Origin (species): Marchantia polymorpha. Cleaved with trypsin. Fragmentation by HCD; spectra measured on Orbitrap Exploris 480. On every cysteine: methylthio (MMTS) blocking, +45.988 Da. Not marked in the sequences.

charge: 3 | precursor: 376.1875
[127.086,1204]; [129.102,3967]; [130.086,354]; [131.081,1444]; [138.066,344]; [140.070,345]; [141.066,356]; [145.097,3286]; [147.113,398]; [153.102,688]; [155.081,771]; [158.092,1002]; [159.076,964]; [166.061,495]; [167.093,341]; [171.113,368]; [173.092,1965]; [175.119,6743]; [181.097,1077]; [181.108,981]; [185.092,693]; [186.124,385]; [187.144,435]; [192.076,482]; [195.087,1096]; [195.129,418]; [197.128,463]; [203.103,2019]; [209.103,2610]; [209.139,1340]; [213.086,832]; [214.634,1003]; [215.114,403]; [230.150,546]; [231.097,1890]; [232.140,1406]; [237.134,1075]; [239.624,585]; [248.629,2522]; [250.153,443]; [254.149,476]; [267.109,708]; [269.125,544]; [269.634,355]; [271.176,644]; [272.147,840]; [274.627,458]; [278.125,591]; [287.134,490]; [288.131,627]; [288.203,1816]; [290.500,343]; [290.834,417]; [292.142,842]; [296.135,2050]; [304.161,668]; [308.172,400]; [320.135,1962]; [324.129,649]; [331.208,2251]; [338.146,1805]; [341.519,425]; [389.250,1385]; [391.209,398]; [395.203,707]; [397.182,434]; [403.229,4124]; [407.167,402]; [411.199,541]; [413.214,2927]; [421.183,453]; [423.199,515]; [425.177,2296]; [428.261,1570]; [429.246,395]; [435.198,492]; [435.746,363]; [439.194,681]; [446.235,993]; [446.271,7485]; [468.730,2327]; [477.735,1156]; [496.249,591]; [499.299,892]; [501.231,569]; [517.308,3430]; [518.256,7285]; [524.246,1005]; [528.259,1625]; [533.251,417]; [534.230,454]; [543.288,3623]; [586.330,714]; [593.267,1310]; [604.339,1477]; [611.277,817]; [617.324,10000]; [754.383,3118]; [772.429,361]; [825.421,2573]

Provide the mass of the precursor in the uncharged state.
1125.541 Da. Working: subtract the proton mass 1.00728 from the m/z, then multiply by 3.

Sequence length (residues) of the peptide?
A total of 10 residues.

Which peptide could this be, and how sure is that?
ATEAHVDVER
P(correct): 0.99

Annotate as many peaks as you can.
y1 175.119
y2 304.161
y3 403.229
y4 518.256
y5 617.324
y6 754.383
y7 825.421
y7^2+ 413.214
y8^2+ 477.735
y9^2+ 528.259
b2 173.092
y1-NH3 158.092
y2-NH3 287.134
y4-NH3 501.231
y8-H2O^2+ 468.730
b2-H2O 155.081
a2 145.097
int AHV 308.172
int EAH-H2O 320.135
int EAH 338.146
int AHVD 423.199
int TEAH 439.194
Apparently also in the isolation window: TGHEVSAGTIR/3 at m/z 376.53, with b2 159.076, y2 288.203, b3 296.135, y3 389.250, b4 425.177, y4 446.271, y5 517.308, b5 524.246, y6 604.339, b6 611.277